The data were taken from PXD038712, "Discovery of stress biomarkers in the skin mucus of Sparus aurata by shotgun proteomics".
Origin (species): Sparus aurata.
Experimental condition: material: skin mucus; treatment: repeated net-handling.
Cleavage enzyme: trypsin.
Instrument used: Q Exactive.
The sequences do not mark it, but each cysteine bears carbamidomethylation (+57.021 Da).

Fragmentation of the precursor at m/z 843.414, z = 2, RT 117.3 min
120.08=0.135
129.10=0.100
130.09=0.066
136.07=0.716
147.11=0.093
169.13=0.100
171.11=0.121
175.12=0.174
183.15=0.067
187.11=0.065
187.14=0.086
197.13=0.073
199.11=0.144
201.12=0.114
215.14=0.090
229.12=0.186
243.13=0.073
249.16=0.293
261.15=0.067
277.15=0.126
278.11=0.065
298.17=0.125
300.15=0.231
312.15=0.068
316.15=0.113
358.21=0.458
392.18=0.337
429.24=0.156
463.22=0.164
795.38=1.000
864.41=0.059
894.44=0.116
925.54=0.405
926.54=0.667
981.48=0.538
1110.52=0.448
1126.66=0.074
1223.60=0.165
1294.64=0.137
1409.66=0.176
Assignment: YLDALESVPTMYQR
Certainty: 99%
PTMs: none | Theoretical neutral mass: 1684.8131 Da | Explained intensity: 65% | Cleavages seen: 8 of 13 | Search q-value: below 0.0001 | From protein: Gamma-glutamylaminecyclotransferase (GGACT, A0A671XSA7) | Residues whose order the peaks leave open: Y1-L2, P9-Q13
What each peak is:
120.08=0.135 ?
129.10=0.100 ?
130.09=0.066 ?
136.07=0.716 immonium Y
147.11=0.093 ?
169.13=0.100 int. VP-CO
171.11=0.121 ?
175.12=0.174 y1
183.15=0.067 ?
187.11=0.065 int. SV
187.14=0.086 ?
197.13=0.073 int. VP
199.11=0.144 ?
201.12=0.114 int. LD-CO
215.14=0.090 int. LE-CO
229.12=0.186 int. LD
243.13=0.073 int. LE
249.16=0.293 a2
261.15=0.067 ?
277.15=0.126 b2
278.11=0.065 ?
298.17=0.125 ?
300.15=0.231 int. LDA
312.15=0.068 ?
316.15=0.113 int. ESV
358.21=0.458 ?
392.18=0.337 b3
429.24=0.156 ?
463.22=0.164 b4
795.38=1.000 y6
864.41=0.059 ?
894.44=0.116 y7
925.54=0.405 ?
926.54=0.667 ?
981.48=0.538 y8
1110.52=0.448 y9
1126.66=0.074 ?
1223.60=0.165 y10
1294.64=0.137 y11
1409.66=0.176 y12
Probable second peptide in the scan: TPVLDFNNQLLAPGGK (2+, m/z 842.46): y1 147.11, b2 199.11, y3 261.15, b3 298.17, y4 358.21, y5 429.24